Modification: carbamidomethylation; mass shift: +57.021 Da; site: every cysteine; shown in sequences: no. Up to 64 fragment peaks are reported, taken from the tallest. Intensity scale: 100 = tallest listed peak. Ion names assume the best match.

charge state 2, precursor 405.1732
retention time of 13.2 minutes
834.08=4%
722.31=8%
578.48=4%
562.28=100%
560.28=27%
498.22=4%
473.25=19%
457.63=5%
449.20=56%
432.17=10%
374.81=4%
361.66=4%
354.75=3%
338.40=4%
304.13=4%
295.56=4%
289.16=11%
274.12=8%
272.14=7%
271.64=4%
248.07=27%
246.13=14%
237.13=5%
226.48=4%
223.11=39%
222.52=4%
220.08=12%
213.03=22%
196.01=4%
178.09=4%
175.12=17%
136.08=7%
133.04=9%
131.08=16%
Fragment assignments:
- 175.12: y1 +R
- 562.28: y5
- 722.31: y6 +C
- 361.66: y6++
- 248.07: b2 +SC
- 220.08: a2
- 133.04: imm. C(cam)
Peptide: SCGLCGR
Confidence: toss-up, 40%
Runners-up: SCLGCGR [long shot, 30%]; something unlisted [long shot, 30%]
Measured neutral mass: 808.332 Da

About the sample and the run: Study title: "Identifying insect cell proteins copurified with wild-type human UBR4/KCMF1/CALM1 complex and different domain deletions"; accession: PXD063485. Taxon: Trichoplusia ni. The sample: strain: High Five cells; material: purified recombinant human UBR4/KCMF1/CALM1 complex with copurified insect proteins; extract: HisTrap affinity and size-exclusion purification. Protease used: trypsin. Tandem mass spectra were obtained on Orbitrap Exploris 480 by means of HCD fragmentation.